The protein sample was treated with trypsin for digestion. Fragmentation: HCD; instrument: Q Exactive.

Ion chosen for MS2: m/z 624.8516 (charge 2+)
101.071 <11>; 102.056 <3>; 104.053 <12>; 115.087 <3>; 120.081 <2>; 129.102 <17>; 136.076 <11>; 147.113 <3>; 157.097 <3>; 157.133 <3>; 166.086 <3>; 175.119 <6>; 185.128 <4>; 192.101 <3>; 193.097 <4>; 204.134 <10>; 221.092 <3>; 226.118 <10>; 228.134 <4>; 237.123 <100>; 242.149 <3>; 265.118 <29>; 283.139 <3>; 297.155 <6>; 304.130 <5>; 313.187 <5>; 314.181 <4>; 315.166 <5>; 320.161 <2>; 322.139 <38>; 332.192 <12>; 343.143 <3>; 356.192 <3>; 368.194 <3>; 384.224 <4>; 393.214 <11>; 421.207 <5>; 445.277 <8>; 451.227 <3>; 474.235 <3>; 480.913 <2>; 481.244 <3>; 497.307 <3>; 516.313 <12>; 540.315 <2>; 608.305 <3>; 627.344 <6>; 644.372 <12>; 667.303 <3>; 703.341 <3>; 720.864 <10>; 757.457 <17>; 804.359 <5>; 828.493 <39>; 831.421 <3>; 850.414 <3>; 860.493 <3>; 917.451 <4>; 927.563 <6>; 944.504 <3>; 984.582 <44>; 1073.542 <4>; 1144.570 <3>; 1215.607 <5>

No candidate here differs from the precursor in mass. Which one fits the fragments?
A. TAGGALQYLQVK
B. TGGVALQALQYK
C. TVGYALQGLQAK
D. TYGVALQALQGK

Answer: D
b and y ion matches: 1 for A, 3 for B, 6 for C and 13 for D.

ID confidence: very strong, 99%
Assigned peaks:
101.071 → Imm-Q
129.102 → y1-H2O
136.076 → Imm-Y
147.113 → y1
157.097 → int(GV)
157.133 → int(AL-CO)
185.128 → int(AL)
193.097 → int(YG-CO)
204.134 → y2
221.092 → int(YG)
228.134 → int(GVA)
237.123 → a2
242.149 → int(LQ)
265.118 → b2
304.130 → b3-H2O
313.187 → int(ALQ)
314.181 → y3-H2O
315.166 → y3-NH3
320.161 → int(YGV)
322.139 → b3
332.192 → y3
384.224 → int(ALQA)
393.214 → a4
421.207 → b4
445.277 → y4
474.235 → b5-H2O
516.313 → y5
627.344 → y6-NH3
644.372 → y6
757.457 → y7
828.493 → y8
927.563 → y9
984.582 → y10